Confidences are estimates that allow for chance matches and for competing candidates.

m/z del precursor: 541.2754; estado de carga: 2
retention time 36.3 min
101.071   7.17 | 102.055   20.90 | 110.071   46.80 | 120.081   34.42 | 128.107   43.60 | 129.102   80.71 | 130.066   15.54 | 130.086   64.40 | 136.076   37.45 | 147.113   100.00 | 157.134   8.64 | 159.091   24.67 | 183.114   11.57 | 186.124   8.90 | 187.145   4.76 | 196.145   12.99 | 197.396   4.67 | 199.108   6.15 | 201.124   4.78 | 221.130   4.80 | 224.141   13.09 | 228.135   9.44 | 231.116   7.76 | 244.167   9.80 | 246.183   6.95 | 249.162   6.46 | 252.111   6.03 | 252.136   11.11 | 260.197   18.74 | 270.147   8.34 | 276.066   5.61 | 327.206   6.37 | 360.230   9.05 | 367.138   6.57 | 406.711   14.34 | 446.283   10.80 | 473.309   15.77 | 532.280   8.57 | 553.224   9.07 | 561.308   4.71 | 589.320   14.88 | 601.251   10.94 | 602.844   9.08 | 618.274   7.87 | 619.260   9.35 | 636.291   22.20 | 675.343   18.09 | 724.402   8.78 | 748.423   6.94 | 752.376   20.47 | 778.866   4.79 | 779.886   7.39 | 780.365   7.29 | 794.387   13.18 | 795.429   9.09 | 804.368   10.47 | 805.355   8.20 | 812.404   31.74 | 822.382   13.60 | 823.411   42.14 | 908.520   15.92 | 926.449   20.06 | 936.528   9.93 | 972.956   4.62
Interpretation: (ac)-LNHNDWIK
Reliability: near certain, 99%
PTMs: acetylation on the N-terminus
Elemental formula: C49H72N14O14
Matched intensity: 51%
Bond coverage: 7 of 7
Protein: V-type proton ATPase subunit C 1 (ATP6V1C1, P21283)
Location: 192-199
Precursor neutral mass: 1080.536 Da
Order not fixed by the main ion series: none
Peak assignments: 110.071 (Imm-H), 128.107 (a1), 129.102 (y1-H2O), 130.086 (y1-NH3), 147.113 (y1), 159.091 (Imm-W), 252.111 (int. NH), 252.136 (b2-H2O), 260.197 (y2), 270.147 (b2), 367.138 (int. HND), 406.711 (y6(2+)), 446.283 (y3), 532.280 (p-H2O(2+)), 561.308 (y4), 618.274 (b5-H2O), 675.343 (y5), 794.387 (y6-H2O), 812.404 (y6), 926.449 (y7)

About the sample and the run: Sample origin: Homo sapiens. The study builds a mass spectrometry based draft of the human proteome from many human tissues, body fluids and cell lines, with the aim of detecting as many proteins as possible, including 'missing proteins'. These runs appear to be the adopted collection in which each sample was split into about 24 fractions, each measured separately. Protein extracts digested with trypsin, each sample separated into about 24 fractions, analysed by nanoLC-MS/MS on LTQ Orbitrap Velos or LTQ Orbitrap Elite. Enzyme: trypsin. The method of fragmentation was HCD.